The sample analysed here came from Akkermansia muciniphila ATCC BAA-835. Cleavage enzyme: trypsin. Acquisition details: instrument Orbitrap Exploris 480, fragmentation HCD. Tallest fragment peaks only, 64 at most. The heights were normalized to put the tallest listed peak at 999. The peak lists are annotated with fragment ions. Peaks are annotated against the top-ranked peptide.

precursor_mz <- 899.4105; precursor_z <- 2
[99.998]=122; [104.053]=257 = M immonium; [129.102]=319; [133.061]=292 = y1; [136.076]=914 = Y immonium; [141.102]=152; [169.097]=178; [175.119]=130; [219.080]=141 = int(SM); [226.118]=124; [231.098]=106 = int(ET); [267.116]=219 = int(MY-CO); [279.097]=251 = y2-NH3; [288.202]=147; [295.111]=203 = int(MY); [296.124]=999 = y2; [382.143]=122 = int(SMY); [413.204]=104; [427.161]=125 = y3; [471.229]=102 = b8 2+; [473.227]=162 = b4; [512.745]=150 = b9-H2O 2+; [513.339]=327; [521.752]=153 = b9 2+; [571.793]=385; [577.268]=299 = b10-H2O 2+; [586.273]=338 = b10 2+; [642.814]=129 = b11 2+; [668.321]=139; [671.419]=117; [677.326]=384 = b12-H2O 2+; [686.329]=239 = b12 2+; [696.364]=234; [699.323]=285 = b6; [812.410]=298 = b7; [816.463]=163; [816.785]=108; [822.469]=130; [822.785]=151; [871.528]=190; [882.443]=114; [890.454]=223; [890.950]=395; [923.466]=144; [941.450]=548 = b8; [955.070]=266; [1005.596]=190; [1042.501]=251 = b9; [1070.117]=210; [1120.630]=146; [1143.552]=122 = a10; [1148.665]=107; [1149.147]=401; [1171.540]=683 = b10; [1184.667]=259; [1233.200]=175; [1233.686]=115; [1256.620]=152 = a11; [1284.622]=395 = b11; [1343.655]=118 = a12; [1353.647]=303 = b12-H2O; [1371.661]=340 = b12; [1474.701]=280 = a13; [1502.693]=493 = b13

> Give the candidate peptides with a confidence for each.
VNRCPELETELSMYN
Chance of being right: 99%

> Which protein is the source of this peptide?
DNA polymerase III subunit alpha (Amuc_0374, B2UNA1), residues 1160 to 1174.

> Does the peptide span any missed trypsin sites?
Yes, 1: after R3.

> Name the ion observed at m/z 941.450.
m/z 941.450 is assigned as b8, that is, the first 8 residues (VNRCPELE), charge 1+.

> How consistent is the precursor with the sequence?
m/z (calc) = 899.4109; error = -0.5 ppm.